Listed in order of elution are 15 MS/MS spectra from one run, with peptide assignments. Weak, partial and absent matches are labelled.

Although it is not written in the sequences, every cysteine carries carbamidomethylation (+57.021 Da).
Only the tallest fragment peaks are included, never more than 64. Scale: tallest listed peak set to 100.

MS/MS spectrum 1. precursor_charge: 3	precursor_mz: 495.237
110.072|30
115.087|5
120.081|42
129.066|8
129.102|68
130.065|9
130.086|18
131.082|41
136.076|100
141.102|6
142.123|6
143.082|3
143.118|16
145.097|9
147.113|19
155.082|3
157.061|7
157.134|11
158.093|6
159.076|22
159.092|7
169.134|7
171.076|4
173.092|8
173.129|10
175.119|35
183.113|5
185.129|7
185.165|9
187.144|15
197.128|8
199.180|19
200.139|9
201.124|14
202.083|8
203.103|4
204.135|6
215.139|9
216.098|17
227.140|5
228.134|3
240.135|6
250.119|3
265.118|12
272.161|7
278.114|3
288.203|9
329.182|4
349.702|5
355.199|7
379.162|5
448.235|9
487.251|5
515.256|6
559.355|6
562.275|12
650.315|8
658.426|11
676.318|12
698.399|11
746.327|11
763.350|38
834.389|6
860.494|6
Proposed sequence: SALTNYASNNCLR (confidence 99%)
Mods: only the fixed ones | Calculated mass: 1482.6885 Da
Fragment matches:
175.12	y1
288.20	y2
448.24	y3
562.28	y4
676.32	y5
763.35	y6
834.39	y7
159.08	b2
272.16	b3
487.25	b5
650.32	b6
158.09	y1-NH3
746.33	y6-NH3
355.20	b4-H2O
131.08	a2
329.18	LTN internal
379.16	TNY internal
136.08	Y immonium

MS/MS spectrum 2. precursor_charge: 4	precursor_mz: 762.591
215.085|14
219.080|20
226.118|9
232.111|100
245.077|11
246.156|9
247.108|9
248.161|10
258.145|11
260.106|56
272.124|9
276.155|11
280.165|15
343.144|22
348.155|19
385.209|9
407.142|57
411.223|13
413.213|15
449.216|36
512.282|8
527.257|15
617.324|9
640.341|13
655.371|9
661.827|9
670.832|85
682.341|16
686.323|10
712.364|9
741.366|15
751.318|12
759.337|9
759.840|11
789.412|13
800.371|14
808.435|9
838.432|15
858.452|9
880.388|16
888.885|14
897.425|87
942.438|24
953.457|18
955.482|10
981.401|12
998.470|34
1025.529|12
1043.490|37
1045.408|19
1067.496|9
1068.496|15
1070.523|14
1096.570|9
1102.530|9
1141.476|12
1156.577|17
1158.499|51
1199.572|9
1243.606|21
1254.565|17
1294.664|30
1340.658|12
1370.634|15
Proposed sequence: CVM(+15.99)PDTRPGIAFDENGICTPCLNHEK (confidence 90%)
Mods: oxidation on M3 | Calculated mass: 3046.3405 Da
Fragment matches:
276.16	y2
413.21	y3
527.26	y4
640.34	y5
800.37	y6
897.43	y7
449.22	y7²⁺
998.47	y8
1158.50	y9
260.11	b2
407.14	b3
888.89	b16²⁺
258.15	y2-H2O
1141.48	y9-NH3
1254.57	y10-NH3
343.14	b3-CH4SO
232.11	a2
245.08	DE internal
751.32	PCLNHE internal
Another precursor seems to contribute: AM(+15.99)ADEALQM(+15.99)PTAAEIEAHVEK/3 at m/z 763.02, with b2 219.08, y4 512.28, y6 712.36, y9 1025.53, y10 1096.57, y12 1294.66

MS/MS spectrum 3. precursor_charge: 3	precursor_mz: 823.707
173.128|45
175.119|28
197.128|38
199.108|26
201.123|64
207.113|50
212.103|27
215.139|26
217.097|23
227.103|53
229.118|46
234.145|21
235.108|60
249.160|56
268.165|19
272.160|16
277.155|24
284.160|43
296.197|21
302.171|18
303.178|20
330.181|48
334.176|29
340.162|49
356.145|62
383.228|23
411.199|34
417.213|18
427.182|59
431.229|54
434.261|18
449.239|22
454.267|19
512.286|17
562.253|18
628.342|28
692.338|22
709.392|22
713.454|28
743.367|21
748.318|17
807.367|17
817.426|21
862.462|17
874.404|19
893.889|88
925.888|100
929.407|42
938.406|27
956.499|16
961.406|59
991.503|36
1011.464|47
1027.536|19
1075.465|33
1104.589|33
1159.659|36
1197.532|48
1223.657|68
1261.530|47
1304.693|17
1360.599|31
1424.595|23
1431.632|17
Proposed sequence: FSITVAPEEAYGEHMDEM(+15.99)IQR (confidence 99%)
Mods: oxidation on M18 | Calculated mass: 2468.0988 Da
Fragment matches:
175.12	y1
303.18	y2
692.34	y5
807.37	y6
938.41	y7
1075.47	y8
1261.53	y10
1424.60	y11
748.32	y12²⁺
925.89	y15²⁺
961.41	y16²⁺
235.11	b2
449.24	b4
628.34	y5-CH4SO
743.37	y6-CH4SO
874.40	y7-CH4SO
1011.46	y8-CH4SO
1197.53	y10-CH4SO
1360.60	y11-CH4SO
1431.63	y12-CH4SO
893.89	y15-CH4SO²⁺
929.41	y16-CH4SO²⁺
217.10	b2-H2O
330.18	b3-H2O
431.23	b4-H2O
207.11	a2
268.17	VAP internal
272.16	TVA internal
284.16	SIT-H2O internal
302.17	SIT internal
356.15	PEE internal
427.18	APEE internal
Another precursor seems to contribute: SSFGYIENSVQSISK/2 at m/z 823.41, with y2 234.15, y4 434.26, y8 862.46, y9 991.50, y10 1104.59

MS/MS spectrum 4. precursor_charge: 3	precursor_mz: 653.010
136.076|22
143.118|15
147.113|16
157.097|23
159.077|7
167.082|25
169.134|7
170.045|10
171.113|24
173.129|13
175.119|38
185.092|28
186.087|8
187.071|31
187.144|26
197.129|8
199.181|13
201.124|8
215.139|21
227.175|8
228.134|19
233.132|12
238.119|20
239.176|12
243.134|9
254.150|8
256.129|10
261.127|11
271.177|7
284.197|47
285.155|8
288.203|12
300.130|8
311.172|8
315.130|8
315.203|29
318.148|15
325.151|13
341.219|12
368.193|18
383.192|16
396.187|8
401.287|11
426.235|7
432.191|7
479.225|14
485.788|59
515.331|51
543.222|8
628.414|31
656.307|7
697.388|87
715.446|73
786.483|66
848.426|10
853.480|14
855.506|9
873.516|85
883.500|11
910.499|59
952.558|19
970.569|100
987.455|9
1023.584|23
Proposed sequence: GANGLM(+15.99)IGAGEPSASINLIR (confidence 99%)
Mods: oxidation on M6 | Calculated mass: 1956.0099 Da
Fragment matches:
175.12	y1
288.20	y2
401.29	y3
515.33	y4
628.41	y5
715.45	y6
786.48	y7
873.52	y8
970.57	y9
485.79	y9²⁺
300.13	b4
987.46	b11
271.18	y2-NH3
855.51	y8-H2O
952.56	y9-H2O
396.19	b5-NH3
543.22	b6-NH3
656.31	b7-NH3
157.10	PS-CO internal
159.08	SA internal
167.08	PS-H2O internal
173.13	SI-CO internal
185.09	PS internal
186.09	AN internal
187.07	GE internal
199.18	LI-CO internal
201.12	SI internal
227.18	LI internal
228.13	IN internal
233.13	LM(+15.99)-CO internal
238.12	PSA-H2O internal
256.13	PSA internal
261.13	LM(+15.99) internal
285.16	NGL internal
315.13	GAGE internal
318.15	GLM(+15.99) internal
341.22	INL internal
432.19	NGLM(+15.99) internal
Another precursor seems to contribute: GLLLGGVPGVEPAK/2 at m/z 653.89, with y1 147.11, b2 171.11, b3 284.20, y3 315.20, y7 697.39, y9 853.48, y10 910.50, y11 1023.58

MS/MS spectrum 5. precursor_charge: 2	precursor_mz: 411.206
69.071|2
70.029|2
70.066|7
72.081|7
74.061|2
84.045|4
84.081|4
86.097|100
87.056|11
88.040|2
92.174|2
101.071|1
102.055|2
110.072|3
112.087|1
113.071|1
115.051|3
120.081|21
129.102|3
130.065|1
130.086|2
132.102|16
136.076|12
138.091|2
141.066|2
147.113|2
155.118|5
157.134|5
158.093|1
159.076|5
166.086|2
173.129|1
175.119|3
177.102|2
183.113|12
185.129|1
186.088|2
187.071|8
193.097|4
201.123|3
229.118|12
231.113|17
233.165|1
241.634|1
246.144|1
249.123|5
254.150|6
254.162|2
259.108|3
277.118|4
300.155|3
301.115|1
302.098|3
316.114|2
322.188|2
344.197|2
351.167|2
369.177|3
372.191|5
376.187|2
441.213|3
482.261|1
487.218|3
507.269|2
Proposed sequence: unassigned

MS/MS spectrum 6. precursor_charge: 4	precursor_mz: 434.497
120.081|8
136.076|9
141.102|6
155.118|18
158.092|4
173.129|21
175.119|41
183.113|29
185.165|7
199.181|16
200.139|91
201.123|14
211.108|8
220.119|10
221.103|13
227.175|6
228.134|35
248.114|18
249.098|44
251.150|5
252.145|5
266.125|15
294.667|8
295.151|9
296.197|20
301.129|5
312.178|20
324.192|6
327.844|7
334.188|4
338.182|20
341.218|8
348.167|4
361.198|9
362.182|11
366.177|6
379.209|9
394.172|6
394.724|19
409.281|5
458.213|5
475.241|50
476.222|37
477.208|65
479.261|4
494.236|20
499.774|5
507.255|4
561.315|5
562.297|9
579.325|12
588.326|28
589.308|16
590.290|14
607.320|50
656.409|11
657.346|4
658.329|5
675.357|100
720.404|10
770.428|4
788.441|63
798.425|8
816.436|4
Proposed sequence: QHLDLLNILSLYHR (confidence 99%)
Mods: none | Calculated mass: 1733.9577 Da
Fragment matches:
175.12	y1
312.18	y2
475.24	y3
588.33	y4
294.67	y4²⁺
675.36	y5
338.18	y5²⁺
788.44	y6
394.72	y6²⁺
266.13	b2
379.21	b3
494.24	b4
607.32	b5
720.40	b6
158.09	y1-NH3
295.15	y2-NH3
458.21	y3-NH3
657.35	y5-H2O
658.33	y5-NH3
770.43	y6-H2O
499.77	y8-NH3²⁺
248.11	b2-H2O
249.10	b2-NH3
361.20	b3-H2O
362.18	b3-NH3
476.22	b4-H2O
477.21	b4-NH3
589.31	b5-H2O
590.29	b5-NH3
816.44	b7-H2O
579.33	a5
173.13	LS-CO internal
183.11	LS-H2O internal
199.18	LL-CO internal
200.14	LN-CO internal
201.12	LS internal
227.18	LL internal
228.13	LN internal
251.15	HL internal
301.13	YH internal
341.22	LLN internal
366.18	HLD internal
479.26	HLDL internal
136.08	Y immonium

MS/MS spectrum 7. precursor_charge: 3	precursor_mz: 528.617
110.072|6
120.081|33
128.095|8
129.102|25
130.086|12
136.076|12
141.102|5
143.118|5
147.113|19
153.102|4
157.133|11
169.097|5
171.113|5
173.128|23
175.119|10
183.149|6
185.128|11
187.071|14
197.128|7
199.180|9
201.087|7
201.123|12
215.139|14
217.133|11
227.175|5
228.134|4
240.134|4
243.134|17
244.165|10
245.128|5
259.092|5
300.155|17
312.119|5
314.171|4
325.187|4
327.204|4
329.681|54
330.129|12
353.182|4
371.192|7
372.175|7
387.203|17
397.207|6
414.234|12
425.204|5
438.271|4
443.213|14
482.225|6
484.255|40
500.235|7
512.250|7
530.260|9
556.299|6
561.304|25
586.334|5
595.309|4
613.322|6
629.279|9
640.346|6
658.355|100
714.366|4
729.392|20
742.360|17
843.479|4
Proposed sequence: no confident match

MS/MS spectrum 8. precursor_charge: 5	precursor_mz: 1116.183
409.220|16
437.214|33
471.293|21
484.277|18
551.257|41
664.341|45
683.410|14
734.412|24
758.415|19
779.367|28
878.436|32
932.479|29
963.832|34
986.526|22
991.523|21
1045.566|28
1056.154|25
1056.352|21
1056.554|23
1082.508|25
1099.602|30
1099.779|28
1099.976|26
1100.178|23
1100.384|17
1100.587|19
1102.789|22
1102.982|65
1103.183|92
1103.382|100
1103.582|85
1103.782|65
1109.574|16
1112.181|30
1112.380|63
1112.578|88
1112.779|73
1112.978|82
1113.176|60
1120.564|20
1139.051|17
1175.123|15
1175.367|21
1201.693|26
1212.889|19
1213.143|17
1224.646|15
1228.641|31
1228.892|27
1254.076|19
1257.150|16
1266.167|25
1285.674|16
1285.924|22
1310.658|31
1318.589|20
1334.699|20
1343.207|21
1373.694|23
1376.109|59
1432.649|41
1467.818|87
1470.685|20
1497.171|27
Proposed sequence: none found

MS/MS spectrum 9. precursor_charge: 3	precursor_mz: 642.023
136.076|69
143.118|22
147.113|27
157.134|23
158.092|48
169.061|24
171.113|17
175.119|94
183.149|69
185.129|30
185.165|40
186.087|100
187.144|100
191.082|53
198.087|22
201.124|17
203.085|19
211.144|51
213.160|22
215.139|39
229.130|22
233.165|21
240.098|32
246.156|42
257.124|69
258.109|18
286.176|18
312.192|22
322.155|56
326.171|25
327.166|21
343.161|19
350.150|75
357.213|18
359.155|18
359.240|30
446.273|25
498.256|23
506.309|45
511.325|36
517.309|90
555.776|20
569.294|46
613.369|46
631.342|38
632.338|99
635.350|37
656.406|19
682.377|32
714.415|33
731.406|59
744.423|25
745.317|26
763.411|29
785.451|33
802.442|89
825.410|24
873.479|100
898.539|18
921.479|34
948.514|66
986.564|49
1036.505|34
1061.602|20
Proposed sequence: unassigned
A peptide near this m/z would explain some peaks: YWLVDPLDGTQEFIAR/3 at m/z 641.66, with y1 175.12, y2 246.16, b2 350.15, y3 359.24, y4 506.31, y5 635.35, y6 763.41, y8 921.48, y9 1036.51

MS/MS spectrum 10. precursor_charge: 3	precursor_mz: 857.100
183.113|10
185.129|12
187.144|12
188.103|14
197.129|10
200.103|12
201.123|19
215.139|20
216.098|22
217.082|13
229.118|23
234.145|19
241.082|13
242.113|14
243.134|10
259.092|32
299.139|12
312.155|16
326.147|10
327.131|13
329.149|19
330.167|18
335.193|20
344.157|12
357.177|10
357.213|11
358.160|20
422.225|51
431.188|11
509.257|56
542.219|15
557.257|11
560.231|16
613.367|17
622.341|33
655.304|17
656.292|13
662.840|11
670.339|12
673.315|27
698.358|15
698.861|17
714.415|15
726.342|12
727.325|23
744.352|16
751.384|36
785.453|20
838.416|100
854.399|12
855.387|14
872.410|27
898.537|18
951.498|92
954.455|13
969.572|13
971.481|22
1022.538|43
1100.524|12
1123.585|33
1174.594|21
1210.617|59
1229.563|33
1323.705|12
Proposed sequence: unknown

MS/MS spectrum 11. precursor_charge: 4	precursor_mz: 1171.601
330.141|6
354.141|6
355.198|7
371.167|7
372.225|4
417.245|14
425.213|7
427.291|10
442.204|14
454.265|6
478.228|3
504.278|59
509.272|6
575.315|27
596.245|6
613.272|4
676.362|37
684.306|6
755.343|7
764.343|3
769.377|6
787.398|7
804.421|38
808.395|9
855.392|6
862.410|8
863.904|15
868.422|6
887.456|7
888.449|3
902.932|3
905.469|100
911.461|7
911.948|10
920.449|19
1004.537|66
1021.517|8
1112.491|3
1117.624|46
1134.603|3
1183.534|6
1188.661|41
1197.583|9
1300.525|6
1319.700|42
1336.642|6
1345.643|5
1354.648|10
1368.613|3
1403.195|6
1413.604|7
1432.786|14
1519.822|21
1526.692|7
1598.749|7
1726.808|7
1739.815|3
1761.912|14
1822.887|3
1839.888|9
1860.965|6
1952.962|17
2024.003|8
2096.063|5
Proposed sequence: no confident match

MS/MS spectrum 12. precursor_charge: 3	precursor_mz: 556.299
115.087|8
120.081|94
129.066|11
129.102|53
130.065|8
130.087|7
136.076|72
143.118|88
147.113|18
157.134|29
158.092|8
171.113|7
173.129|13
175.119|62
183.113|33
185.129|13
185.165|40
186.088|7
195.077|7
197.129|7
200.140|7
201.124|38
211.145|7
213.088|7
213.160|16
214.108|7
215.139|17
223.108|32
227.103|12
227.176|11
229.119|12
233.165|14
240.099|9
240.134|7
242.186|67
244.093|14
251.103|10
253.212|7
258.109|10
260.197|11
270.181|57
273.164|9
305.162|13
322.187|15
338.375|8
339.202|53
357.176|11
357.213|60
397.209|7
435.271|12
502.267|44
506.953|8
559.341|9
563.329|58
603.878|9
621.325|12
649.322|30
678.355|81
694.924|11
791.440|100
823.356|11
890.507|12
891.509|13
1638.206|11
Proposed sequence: no reliable match

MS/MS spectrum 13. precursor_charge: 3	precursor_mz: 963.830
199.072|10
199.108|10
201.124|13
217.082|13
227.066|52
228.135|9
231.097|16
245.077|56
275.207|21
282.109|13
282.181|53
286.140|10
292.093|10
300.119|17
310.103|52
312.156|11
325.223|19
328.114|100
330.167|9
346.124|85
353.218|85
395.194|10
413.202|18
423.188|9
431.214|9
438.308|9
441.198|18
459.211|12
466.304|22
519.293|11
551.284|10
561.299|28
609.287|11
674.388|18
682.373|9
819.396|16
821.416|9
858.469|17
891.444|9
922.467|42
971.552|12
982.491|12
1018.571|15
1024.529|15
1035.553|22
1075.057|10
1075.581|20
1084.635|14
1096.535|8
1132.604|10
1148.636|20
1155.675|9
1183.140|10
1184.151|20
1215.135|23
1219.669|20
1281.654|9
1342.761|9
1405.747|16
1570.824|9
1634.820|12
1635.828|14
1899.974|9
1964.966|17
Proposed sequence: unidentified

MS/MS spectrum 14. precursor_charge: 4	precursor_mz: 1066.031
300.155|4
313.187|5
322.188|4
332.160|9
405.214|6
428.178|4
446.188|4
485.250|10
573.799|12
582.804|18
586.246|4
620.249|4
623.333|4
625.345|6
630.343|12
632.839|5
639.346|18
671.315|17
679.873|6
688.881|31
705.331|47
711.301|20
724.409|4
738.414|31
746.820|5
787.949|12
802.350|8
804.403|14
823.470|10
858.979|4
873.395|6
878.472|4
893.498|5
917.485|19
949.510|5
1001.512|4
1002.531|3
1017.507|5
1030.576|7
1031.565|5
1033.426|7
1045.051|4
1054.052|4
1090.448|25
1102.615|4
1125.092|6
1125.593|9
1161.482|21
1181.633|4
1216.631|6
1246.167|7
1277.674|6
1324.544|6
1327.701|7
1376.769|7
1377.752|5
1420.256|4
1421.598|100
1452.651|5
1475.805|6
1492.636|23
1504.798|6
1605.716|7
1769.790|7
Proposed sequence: unknown

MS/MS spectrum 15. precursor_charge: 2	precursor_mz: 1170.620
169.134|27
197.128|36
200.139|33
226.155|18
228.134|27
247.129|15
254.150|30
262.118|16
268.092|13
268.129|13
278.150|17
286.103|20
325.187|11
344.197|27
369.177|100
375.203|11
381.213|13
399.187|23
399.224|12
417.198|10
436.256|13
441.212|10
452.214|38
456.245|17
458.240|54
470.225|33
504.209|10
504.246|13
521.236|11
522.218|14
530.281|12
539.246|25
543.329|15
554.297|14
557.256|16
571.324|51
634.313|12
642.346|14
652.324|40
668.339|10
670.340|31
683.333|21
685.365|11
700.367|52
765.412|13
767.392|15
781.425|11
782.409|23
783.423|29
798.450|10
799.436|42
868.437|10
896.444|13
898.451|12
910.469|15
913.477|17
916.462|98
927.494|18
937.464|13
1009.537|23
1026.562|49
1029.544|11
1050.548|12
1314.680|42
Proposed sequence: unassigned

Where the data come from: Derived from Aliivibrio salmonicida LFI1238. Conditions of this sample: strain: LFI1238; medium: minimal medium with 1% beta-chitin as sole carbon source; time: mid-exponential phase. Digested with trypsin. Note that the data were acquired on Q Exactive with HCD fragmentation.